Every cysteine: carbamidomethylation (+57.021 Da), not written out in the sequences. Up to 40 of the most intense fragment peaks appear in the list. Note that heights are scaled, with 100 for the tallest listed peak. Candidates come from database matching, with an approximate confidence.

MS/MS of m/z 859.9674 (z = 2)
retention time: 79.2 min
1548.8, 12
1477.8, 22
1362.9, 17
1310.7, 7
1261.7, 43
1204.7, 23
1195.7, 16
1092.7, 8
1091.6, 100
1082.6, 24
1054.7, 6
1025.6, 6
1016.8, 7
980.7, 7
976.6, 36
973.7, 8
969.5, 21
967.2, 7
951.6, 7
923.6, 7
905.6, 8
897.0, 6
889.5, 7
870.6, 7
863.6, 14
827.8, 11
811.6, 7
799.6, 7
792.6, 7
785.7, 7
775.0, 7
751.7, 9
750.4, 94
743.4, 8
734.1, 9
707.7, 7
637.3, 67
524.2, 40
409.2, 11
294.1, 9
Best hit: VAAS(+27.99)TGIDLLLLDDFK
ID confidence: 85%
Competing matches: something else - 15%
Modified residues: formylation on S4
Calculated mass: 1717.9138 Da
Share of listed intensity explained: 82%
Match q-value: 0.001
Observed mass: 1717.920 Da
Order not shown by the fragments: V1-A2, F15-K16
What each peak is:
294.1,y2
409.2,y3
524.2,y4
637.3,y5
750.4,y6
863.6,y7
976.6,y8
1091.6,y9
1204.7,y10
1261.7,y11
1362.9,y12
1477.8,y13
1548.8,y14
775.0,y14 2+
743.4,b8
969.5,b10
1082.6,b11
1195.7,b12
1310.7,b13
951.6,b10-H2O
1054.7,a11
1092.7,y9 iso1

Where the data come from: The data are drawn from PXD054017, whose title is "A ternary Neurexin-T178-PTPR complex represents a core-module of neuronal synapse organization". Organisms in this study: Mus musculus and Rattus norvegicus. Experimental condition: material: brain membrane fraction; treatment: affinity purification with anti-NRX1-3; method: Orbitrap Elite, CID top10. Enzymatic digestion was performed using trypsin. The fragments were produced by CID. Fragment tolerance: 0.5 m/z.